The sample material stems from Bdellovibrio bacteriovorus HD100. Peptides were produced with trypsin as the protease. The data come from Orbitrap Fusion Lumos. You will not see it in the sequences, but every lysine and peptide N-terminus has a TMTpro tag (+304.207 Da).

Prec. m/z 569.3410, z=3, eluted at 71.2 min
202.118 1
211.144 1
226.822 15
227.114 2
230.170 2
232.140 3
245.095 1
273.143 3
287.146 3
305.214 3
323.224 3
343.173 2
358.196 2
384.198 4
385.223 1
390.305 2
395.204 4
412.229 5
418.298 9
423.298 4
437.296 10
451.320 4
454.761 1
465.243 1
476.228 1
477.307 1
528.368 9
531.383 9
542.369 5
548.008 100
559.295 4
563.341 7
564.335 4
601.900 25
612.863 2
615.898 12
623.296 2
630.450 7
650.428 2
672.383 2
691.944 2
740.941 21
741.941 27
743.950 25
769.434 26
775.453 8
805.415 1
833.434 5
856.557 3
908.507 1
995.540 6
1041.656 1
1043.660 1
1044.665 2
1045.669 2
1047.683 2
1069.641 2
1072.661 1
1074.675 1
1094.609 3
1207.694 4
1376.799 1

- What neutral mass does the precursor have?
  Take the m/z, subtract 1.00728, multiply what remains by 3, and you get 1705.001 Da.

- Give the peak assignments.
  232.140 y2+
305.214 tag ion
390.305 a1+
412.229 y4-CH4SO+
418.298 b1+
437.296 b5++
476.228 y4+
477.307 b6-NH3++
531.383 b2+
542.369 b7++
548.008 precursor-CH4SO+++
559.295 y5-CH4SO+
563.341 precursor-H2O+++
615.898 b8++
623.296 y5+
630.450 b3+
672.383 y6-CH4SO+
769.434 y7-CH4SO+
833.434 y7+
856.557 b5-NH3+

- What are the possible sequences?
  1. LLVSRPIFPM[Oxidation]GR (very high)